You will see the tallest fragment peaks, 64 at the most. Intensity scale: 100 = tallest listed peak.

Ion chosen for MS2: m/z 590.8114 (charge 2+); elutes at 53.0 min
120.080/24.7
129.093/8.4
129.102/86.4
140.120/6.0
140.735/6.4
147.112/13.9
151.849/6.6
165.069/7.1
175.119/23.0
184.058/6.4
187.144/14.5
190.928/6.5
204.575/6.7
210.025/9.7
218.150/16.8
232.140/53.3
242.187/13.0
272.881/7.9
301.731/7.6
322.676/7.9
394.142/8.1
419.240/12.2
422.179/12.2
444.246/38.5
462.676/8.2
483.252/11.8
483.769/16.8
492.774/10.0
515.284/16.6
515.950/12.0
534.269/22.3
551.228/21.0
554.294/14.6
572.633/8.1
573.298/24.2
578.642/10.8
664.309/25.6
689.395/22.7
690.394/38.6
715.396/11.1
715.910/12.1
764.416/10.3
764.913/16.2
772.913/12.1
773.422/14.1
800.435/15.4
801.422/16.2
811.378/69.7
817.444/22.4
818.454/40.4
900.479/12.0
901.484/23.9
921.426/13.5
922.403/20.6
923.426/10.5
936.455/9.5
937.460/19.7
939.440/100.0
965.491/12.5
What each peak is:
  175.119 y1 +R
  422.179 y3 +C(+57.02)S
  551.228 y4 +E
  664.309 y5 +L
  811.378 y6 +F
  939.440 y7 +Q
  534.269 y8++ +K
  242.187 b2 +LK
  921.426 y7-H2O
  922.403 y7-NH3
  120.080 imm(F)
Sequence: LKQFLEC(+57.02)SR (0.99)
Modified residues: carbamidomethylation on C7
Elemental formula: C51H85N15O15S
Calculated mass: 1179.6070 Da
Precursor error: +1.0 ppm
Backbone bonds with an ion: 7 of 8
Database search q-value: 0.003
Protein match: Importin-11 (IPO11, Q9UI26)
Protein's organism: Homo sapiens
Neutral mass: 1179.608 Da
Order not shown by the fragments: C7-S8

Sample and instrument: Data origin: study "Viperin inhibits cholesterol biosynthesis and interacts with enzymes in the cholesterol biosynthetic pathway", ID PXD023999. Origin (species): Homo sapiens. Experimental condition: strain: HEK293T; material: cells; genotype: 3x-FLAG-viperin overexpression; treatment: anti-FLAG pull-down; extract: anti-FLAG immunoprecipitation. Digestion: trypsin. These are HCD spectra acquired on Orbitrap Fusion.